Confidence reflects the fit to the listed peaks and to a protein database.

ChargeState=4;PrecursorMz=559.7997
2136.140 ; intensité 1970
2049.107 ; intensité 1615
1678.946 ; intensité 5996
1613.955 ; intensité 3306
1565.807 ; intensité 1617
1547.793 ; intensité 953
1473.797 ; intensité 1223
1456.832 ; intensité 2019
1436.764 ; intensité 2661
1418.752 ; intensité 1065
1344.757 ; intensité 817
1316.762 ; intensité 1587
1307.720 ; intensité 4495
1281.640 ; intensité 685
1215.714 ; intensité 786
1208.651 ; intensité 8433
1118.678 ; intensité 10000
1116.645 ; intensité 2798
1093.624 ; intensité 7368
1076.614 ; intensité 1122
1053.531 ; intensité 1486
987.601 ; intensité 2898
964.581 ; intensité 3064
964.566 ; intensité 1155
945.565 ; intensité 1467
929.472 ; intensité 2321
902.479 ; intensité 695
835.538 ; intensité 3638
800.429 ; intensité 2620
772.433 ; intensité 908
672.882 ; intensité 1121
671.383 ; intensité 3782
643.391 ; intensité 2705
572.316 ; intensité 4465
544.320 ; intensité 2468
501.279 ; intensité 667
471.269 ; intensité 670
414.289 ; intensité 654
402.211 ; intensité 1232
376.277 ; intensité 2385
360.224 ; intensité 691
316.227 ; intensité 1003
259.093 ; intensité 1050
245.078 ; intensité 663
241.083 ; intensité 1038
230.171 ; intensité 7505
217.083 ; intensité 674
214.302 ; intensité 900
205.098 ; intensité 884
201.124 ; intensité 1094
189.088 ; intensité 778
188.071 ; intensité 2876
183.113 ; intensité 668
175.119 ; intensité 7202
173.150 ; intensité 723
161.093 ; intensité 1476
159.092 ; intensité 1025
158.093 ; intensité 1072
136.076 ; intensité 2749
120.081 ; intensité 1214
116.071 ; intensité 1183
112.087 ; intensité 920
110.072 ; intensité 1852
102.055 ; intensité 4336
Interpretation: TSGRVAVEEVDEEGK(+229.16)FVR (confident, 99%)
Modified residues: a TMT 6/10/11-plex tag on K15 | Chemical formula: C93[13C]4H159N26[15N]O33 | Monoisotopic mass: 2235.1698 Da | Error: -0.1 ppm | Backbone bonds with an ion: 12 of 17 | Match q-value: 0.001 | Taxon: Homo sapiens | Residues the ladder does not order: T1-S2, G3-R4, G14-V17
Fragment ions:
1208.651 → y8
230.171 → intact tag
1093.624 → y7
175.119 → y1
1307.720 → y9
572.316 → b6
102.055 → imm. E
671.383 → b7
835.538 → y5
964.581 → y6
643.391 → a7
1436.764 → y10
800.429 → b8
544.320 → a6
929.472 → b9
1565.807 → y11
161.093 → a2
402.211 → b4
120.081 → imm. F
158.093 → y1-NH3
1418.752 → y10-H2O
259.093 → internal EE
241.083 → internal EE-H2O
1547.793 → y11-H2O
112.087 → imm. R-NH3
772.433 → a8
189.088 → b2
217.083 → internal DE-CO
501.279 → b5
245.078 → internal DE

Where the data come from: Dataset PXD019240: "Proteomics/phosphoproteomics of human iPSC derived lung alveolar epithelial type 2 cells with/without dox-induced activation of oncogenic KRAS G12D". Sample organism: Homo sapiens. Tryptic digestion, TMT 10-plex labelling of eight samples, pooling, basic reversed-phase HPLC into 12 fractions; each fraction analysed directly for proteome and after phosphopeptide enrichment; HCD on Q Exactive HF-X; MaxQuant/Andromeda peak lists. Experimental condition: strain: iPSC line with NKX2-1 GFP and SFTPC tdTomato reporters; material: iPSC-derived alveolar epithelial type 2 cells; genotype: doxycycline-inducible KRAS G12D in AAVS1; extract: whole proteome; tmt mix: doxycycline vs vehicle. Digestion protease: trypsin. Instrument used: Q Exactive HF-X. Multiply charged fragments may be listed at their singly charged m/z, since the data were charge-deconvoluted.